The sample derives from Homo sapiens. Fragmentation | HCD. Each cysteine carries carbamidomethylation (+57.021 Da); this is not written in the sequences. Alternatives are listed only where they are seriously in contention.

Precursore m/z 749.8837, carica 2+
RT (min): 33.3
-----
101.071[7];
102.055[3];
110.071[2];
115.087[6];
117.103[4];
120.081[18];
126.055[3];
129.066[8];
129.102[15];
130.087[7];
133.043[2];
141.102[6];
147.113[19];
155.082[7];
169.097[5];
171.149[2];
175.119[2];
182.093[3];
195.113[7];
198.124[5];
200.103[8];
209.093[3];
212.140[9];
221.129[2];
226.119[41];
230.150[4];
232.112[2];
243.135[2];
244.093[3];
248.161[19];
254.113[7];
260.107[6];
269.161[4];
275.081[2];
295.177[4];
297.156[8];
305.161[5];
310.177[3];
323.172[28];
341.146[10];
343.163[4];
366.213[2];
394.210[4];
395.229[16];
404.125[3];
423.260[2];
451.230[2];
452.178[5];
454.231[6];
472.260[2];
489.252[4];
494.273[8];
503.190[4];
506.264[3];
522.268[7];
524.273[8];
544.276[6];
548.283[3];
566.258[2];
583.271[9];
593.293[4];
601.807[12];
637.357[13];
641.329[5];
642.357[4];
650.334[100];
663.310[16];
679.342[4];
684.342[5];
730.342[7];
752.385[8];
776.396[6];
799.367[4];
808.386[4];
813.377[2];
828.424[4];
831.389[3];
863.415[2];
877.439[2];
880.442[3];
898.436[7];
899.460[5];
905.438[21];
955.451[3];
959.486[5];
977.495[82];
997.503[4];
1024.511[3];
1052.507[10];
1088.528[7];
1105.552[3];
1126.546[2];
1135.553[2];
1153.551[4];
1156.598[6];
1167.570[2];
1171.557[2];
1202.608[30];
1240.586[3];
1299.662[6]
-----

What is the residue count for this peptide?
14 residues.

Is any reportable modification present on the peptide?
No modifications to list.

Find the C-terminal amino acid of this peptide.
Lysine, K.

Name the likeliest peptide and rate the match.
AGAPPQPQDLEFTK (0.99)

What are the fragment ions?
147.113,y1
248.161,y2
395.229,y3
524.273,y4
637.357,y5
752.385,y6
880.442,y7
977.495,y8
489.252,y8 2+
1105.552,y9
1202.608,y10
601.807,y10 2+
1299.662,y11
650.334,y11 2+
129.066,b2
200.103,b3
297.156,b4
394.210,b5
522.268,b6
129.102,y1-H2O
130.087,y1-NH3
230.150,y2-H2O
506.264,y4-H2O
863.415,y7-NH3
959.486,y8-H2O
1088.528,y9-NH3
544.276,y9-H2O 2+
593.293,y10-NH3 2+
641.329,y11-H2O 2+
182.093,b3-H2O
101.071,a2
269.161,a4
366.213,a5
494.273,a6
141.102,int AP-CO
169.097,int AP
195.113,int PP
198.124,int PQ-CO
226.119,int PQ
243.135,int LE
244.093,int QD
323.172,int PPQ
341.146,int PQD
451.230,int PQPQ
454.231,int PQDL
548.283,int PPQPQ
566.258,int PQPQD
583.271,int PQDLE
663.310,int PPQPQD
679.342,int PQPQDL
730.342,int PQDLEF
102.055,Imm-E
120.081,Imm-F

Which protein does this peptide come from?
Cytochrome b-c1 complex subunit 2, mitochondrial (UQCRC2, P22695), residues 29 to 42.